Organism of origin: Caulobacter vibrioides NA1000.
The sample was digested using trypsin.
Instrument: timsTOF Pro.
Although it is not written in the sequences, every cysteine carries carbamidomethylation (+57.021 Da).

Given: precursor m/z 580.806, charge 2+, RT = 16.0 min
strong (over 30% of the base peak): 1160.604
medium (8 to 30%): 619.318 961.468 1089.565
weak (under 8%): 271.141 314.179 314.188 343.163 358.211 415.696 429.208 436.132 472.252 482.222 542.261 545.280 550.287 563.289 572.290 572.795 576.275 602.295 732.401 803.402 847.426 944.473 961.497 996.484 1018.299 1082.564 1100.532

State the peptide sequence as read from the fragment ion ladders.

Precursor (2+) at m/z 580.806: neutral mass 1159.597 Da.

y series from the C-terminal end, starting value H2O + H+ (19.018):
y? 358.211: +339.193 = a gap (residues unknown)
y? 472.252: +114.041 = N
y? 619.318: +147.066 = F
y? 732.401: +113.083 = L/I
y? 847.426: +115.025 = D
y? 961.468: +114.042 = N
y? 1089.565: +128.097 = K
The gap from the last y ion to the whole peptide (MH+) is 71.04, which corresponds to A

b fragments, read from the N-terminus, starting with one proton (1.007):
b? 314.179: +313.172 = a gap (residues unknown)
b? 429.208: +115.029 = D
b? 803.402: +374.194 = a gap (residues unknown)
Taking water and the last b ion from MH+ leaves 339.19 = a gap (residues unknown)

Reading, N- to C-terminus: AKNDLFN{339.193} (unresolved stretches are given as masses). Leu and Ile weigh the same, so both are written L.

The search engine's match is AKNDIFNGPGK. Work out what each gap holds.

The gap of 339.193 is GPGK, calculated 339.191.
Whole peptide: calculated 1159.599 Da, measured 1159.597.

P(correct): 0.99
Peak labels: y4 358.211, y5 472.252, y6 619.318, y7 732.401, y8 847.426, y9 961.468, y10 1089.565, y10²⁺ 545.280, b3 314.179, b4 429.208, b7 803.402, y6-NH3 602.295, b10-H2O 996.484, parent-NH3²⁺ 572.290, parent 1160.604, parent-NH3²⁺+i 572.795